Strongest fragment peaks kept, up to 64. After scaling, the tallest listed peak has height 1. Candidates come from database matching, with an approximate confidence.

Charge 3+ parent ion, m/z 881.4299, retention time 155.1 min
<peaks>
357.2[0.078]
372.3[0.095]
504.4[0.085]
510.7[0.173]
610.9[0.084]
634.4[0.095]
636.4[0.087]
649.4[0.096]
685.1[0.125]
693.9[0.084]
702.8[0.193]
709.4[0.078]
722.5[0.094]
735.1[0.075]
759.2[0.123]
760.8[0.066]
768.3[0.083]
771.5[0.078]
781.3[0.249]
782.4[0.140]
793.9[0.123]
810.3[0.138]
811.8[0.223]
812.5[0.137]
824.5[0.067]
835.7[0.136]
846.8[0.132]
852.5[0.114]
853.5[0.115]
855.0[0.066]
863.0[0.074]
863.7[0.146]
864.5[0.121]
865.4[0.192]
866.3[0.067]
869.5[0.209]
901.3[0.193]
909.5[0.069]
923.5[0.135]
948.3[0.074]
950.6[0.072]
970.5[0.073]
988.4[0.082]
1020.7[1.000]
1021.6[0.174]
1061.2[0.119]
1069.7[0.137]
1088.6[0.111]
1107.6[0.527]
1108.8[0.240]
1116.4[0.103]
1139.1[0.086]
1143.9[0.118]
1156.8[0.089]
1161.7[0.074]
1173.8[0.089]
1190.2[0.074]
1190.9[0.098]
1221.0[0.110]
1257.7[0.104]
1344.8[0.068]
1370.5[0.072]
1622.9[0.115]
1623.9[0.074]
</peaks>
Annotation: 372.3 is y4; 634.4 is y6; 781.3 is y7; 852.5 is y8; 923.5 is y9; 1020.7 is y10; 510.7 is y10++; 1107.6 is y11; 610.9 is y12++; 735.1 is y14++; 1143.9 is y21++; 357.2 is b3; 901.3 is b8; 988.4 is b9; 768.3 is b13++; 1622.9 is b14; 811.8 is b14++; 771.5 is b7-NH3; 970.5 is b9-H2O; 1257.7 is b11-H2O; 702.8 is b12-H2O++; 1069.7 is b19-H2O++; 782.4 is y7 isotope; 1021.6 is y10 isotope; 1623.9 is b14 isotope
What it could be:
#1 DLQQTDSISWTFLSPAAFFDPAGK (confident)
Modifications: none | Elemental formula: C122H176N28O38 | Precursor mass error: -0.8 ppm | Matched intensity: 52% | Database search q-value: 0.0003 | Source protein: Uncharacterized protein YwnB (ywnB, P71037) | Protein positions: 138-161 | Taxon: Bacillus subtilis | Order not shown by the fragments: D1-Q3, Q4-I8, T11-F12, F19-D20, P21-K24

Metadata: The sample material stems from Bacillus subtilis subsp. subtilis str. 168. Experimental condition: strain: 168 trp+; material: cells; extract: trypsin digest; method: LTQ Orbitrap Elite, CID. Proteins were proteolysed with trypsin. Tandem mass spectra were obtained by CID. Fragment m/z values are accurate only to about 0.5.